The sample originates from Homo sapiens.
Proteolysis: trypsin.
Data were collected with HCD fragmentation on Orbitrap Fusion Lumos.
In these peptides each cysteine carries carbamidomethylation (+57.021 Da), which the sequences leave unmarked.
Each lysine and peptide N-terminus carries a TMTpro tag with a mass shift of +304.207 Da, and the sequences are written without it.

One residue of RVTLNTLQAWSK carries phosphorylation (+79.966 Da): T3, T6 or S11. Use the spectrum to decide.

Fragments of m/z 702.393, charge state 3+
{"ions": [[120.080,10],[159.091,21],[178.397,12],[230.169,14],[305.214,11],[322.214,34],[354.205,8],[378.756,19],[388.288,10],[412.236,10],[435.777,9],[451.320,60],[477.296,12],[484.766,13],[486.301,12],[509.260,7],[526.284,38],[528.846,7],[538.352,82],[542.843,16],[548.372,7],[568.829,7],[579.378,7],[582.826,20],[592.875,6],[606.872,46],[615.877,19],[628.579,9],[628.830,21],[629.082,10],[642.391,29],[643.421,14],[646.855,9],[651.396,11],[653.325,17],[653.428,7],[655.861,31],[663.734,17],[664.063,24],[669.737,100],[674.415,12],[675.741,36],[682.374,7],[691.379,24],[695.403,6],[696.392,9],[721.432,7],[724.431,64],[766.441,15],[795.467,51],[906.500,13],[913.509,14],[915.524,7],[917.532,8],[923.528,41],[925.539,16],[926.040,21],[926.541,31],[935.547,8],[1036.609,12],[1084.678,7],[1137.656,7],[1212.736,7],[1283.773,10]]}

What is seen for b5++ at 484.766 and y7 at 1137.656 fits T3 and does not fit T6. y2 at 538.352, y3 at 724.431 and y4 at 795.467 can be matched with the modification on T3, but not with it on S11. The peptide is RVT(ph)LNTLQAWSK; the site is T3.

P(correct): 0.90
Peak annotations:
669.737  precursor-H3PO4+++
538.352  y2
724.431  y3
451.320  y1
795.467  y4
606.872  b8-H3PO4++
923.528  y5
526.284  b6-H2O++
322.214  b3-H3PO4++
655.861  b8++
642.391  b9-H3PO4++
691.379  b9++
159.091  W immonium
582.826  b7-H2O++
378.756  b4-H3PO4++
542.843  b7-H3PO4++
643.421  b3-H3PO4
906.500  y5-NH3
484.766  b5++
486.301  b6-H3PO4++
1036.609  y6
305.214  whole tag
1283.773  b9-H3PO4
696.392  precursor-H2O+++
435.777  b5-H3PO4++
646.855  b8-H2O++
354.205  y3-NH3++
1137.656  y7
1084.678  b7-H3PO4
1212.736  b8-H3PO4
682.374  b9-H2O++